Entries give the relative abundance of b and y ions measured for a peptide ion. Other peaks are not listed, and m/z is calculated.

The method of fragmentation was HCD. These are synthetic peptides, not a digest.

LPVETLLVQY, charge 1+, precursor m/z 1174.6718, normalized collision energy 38
[
211.144:34.0 b2
310.140:5.0 y2
310.213:25.0 b3
409.208:100.0 y3
439.255:38.0 b4
522.292:85.0 y4
540.303:69.0 b5
635.376:33.0 y5
653.387:38.0 b6
766.471:4.0 b7
]

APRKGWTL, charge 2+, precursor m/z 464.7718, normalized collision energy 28
[
132.102:18.0 y1
169.097:2.0 b2
233.150:61.0 y2
325.198:7.0 b3
348.701:24.0 b6++
399.224:100.0 b7++
419.229:1.0 y3
429.253:49.0 y7++
453.293:11.0 b4
510.315:13.0 b5
604.345:6.0 y5
696.394:68.0 b6
760.446:7.0 y6
797.442:11.0 b7
857.499:9.0 y7
]

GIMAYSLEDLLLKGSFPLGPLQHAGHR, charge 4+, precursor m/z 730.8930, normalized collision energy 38
[
171.113:58.3 b2
175.119:75.0 y1
289.151:15.0 y5++
302.153:56.7 b3
353.181:8.3 y6++
369.199:33.3 y3
373.190:16.7 b4
440.236:51.7 y4
458.249:30.0 y8++
486.760:35.0 y9++
543.302:6.7 y10++
577.295:71.7 y5
591.828:48.3 y11++
665.362:8.3 y12++
705.354:45.0 y6
737.389:11.7 y14++
801.437:26.7 y15++
818.438:18.3 y7
857.979:13.3 y16++
914.521:6.7 y17++
915.491:60.0 y8
917.486:13.3 y25+++
972.512:100.0 y9
1003.537:5.0 b19++
1028.576:6.7 y19++
1085.596:25.0 y10
1182.649:78.3 y11
1329.717:11.7 y12
1416.750:5.0 y13
1473.771:25.0 y14
1601.866:6.7 y15
]